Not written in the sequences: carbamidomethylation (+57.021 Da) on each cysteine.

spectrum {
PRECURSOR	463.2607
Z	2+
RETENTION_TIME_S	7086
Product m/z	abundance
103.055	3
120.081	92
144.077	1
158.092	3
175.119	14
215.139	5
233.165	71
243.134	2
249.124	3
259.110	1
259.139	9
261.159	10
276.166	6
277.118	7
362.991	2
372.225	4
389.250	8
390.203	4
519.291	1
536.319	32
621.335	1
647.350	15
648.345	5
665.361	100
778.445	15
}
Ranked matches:
* FIEKFNK - medium
* FIEFKNK - very low
Ion assignments, taking the likeliest candidate: {"imm F": 120.081, "internal IE-CO": 215.139, "a2": 233.165, "internal IE": 243.134, "b2": 261.159, "b3": 390.203, "y4-NH3": 519.291, "y4": 536.319, "b5-H2O": 647.350, "b5-NH3": 648.345, "b5": 665.361, "y6": 778.445}

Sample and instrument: Digestion protease: trypsin. The measurements were made on Q Exactive.